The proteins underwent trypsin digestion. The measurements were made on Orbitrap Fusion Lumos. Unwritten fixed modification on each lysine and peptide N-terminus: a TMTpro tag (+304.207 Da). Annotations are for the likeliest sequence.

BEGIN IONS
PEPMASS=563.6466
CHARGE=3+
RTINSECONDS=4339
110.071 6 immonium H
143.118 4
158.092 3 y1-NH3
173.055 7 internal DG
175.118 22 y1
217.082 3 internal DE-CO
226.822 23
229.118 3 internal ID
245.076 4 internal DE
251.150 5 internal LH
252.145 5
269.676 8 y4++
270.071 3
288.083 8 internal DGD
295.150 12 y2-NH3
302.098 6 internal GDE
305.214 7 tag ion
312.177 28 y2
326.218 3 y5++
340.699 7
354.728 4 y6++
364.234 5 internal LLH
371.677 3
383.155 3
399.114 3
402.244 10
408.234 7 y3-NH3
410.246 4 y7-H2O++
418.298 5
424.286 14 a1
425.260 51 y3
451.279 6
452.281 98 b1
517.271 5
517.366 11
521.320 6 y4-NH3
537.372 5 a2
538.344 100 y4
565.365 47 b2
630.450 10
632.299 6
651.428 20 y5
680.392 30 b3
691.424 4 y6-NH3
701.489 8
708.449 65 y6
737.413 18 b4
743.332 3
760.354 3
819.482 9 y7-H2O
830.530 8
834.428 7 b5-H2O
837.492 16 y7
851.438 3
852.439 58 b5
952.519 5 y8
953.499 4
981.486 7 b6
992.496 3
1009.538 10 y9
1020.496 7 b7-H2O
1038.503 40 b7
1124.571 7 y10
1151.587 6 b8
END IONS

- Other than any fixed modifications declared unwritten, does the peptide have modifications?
  No.

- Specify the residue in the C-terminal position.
  That is arginine (R).

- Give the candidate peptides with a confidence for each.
  FIDGDEGILLHR (prob. 0.99)